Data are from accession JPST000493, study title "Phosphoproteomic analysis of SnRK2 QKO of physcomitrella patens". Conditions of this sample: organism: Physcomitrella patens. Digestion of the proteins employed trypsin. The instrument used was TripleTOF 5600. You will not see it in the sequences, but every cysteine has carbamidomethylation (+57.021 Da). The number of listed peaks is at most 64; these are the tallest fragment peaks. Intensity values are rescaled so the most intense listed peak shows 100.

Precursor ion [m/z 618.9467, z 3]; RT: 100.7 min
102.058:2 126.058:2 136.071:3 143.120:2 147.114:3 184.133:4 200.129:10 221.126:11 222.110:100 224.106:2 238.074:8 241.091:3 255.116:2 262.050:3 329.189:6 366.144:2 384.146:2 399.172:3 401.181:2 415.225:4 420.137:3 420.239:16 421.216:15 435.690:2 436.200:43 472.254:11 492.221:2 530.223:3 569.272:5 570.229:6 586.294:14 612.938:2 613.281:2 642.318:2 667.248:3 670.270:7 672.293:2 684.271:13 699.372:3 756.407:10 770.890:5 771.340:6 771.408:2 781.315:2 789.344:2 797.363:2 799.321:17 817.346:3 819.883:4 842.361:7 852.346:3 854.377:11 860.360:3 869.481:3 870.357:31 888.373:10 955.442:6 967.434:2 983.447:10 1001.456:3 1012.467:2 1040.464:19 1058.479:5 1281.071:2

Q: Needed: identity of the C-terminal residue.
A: K (lysine).

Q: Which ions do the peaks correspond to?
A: y1 +K at 147.114; y5 at 570.229; y6 +N at 684.271; y7 +L at 797.363; y8 +G at 854.377; y15++ at 819.883; b7 at 817.346; b8 +A at 888.373; b9 +L at 1001.456; b10 +G at 1058.479; b11++ +L at 586.294; y4-H3PO4 at 415.225; y5-H3PO4 at 472.254; y6-NH3 at 667.248; y7-H3PO4 at 699.372; y8-H3PO4 at 756.407; y9-H3PO4 at 869.481; y15-H3PO4++ at 770.890; b6-H2O at 670.270; b7-H2O at 799.321; b8-H2O at 870.357; b8-H2O++ at 435.690; b9-H2O at 983.447; b9-H2O++ at 492.221; b10-H2O at 1040.464; a7 at 789.344; precursor-H2O+++ at 612.938; precursor-NH3+++ at 613.281; int. EDR at 401.181; int. EDRE at 530.223

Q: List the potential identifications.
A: ESAEDREALGLNGS(+79.97)QAK 99%

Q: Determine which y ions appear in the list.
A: y1, y5, y6, y7, y8 and y15.